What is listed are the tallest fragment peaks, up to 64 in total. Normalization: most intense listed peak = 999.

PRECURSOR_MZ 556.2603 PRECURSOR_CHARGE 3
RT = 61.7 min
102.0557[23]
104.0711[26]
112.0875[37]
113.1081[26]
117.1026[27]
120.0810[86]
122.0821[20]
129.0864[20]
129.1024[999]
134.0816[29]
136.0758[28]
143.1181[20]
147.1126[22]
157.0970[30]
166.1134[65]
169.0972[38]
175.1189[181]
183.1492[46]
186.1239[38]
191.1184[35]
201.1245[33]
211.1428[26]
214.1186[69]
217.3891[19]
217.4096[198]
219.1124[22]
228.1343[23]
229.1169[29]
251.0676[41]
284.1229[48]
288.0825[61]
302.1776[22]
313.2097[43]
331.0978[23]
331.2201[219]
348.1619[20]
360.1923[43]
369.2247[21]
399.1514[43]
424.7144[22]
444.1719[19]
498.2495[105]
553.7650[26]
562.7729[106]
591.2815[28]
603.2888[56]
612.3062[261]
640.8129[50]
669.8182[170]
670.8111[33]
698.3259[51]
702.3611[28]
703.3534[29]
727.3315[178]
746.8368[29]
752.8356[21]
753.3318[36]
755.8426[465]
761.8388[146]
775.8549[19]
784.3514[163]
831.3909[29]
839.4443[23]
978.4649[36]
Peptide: (+57.02)-VGDDVEFEVSSDRR
Match confidence: likely
Interpreted peaks: immonium E 102.0557, immonium R-NH3 112.0875, immonium F 120.0810, a1 129.1024, b1 157.0970, y2^2+ 166.1134, y1 175.1189, a2 186.1239, internal-VE-CO 201.1245, b2 214.1186, internal-VE 229.1169, internal-GDD 288.0825, y2-H2O 313.2097, y2 331.2201, y6^2+ 360.1923, y7^2+ 424.7144, b4 444.1719, y8^2+ 498.2495, y9-H2O^2+ 553.7650, y9^2+ 562.7729, y5-NH3 603.2888, y10^2+ 612.3062, y11^2+ 669.8182, y12^2+ 727.3315, b13^2+ 746.8368, y13^2+ 755.8426, y7-NH3 831.3909, y8-NH3 978.4649

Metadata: organism=Homo sapiens. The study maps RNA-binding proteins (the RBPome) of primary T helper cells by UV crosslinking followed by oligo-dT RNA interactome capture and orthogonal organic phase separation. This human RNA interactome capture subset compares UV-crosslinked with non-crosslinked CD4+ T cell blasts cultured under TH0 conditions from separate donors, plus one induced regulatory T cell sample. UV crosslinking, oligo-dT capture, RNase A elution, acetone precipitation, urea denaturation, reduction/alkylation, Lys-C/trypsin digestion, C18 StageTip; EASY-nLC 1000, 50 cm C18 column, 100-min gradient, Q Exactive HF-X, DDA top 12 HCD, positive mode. The peptides result from digestion with trypsin. The data were collected using HCD fragmentation.